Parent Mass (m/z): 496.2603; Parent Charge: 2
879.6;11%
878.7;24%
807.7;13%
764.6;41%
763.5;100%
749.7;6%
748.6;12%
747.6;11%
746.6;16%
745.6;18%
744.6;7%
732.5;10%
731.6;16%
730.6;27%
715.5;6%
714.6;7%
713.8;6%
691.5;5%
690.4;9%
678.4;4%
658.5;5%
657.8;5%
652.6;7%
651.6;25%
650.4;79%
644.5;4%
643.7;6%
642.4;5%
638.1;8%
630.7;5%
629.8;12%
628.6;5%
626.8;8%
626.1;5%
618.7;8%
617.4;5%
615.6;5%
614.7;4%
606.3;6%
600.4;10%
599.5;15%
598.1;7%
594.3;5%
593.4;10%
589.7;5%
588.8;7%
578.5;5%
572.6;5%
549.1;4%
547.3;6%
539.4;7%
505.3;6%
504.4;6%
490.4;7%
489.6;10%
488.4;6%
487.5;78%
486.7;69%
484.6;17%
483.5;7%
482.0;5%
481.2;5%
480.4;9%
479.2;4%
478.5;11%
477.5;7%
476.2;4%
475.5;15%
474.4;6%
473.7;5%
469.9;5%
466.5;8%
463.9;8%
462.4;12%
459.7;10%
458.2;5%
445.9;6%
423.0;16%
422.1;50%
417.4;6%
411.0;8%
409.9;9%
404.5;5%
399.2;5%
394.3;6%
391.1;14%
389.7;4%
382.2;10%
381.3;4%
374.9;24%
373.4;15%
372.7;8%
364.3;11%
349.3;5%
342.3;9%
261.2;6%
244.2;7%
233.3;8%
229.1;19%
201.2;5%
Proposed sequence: IDIGMLSDK, confident
Error: +0.5 ppm; Source protein: Eukaryotic translation initiation factor 3 subunit E (SELMODRAFT_269977, D8TAX5); Position in protein: 355-363; Order not shown by the fragments: D8-K9
Labelled peaks: a2 = 201.2, b2 = 229.1, b3 = 342.3, y3 = 349.3, b4-18 = 381.3, y4 = 462.4, prec-18^2+ = 487.5, y5 = 593.4, y5 iso1 = 594.3, y6 = 650.4, y6 iso1 = 651.6, b7 = 730.6, b7 iso1 = 731.6, y7 = 763.5, y7 iso1 = 764.6, y8 = 878.7, y8 iso1 = 879.6

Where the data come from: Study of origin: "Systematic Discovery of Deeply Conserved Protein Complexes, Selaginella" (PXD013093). Species of origin: Selaginella moellendorffii. Experimental condition: run type: fraction series; material: green tissue; extract: native protein extract, size exclusion chromatography; fraction: SEC fraction 05. Cleavage enzyme: trypsin. The peptides were measured on Orbitrap Fusion Lumos. Fragment m/z values are accurate only to about 0.5.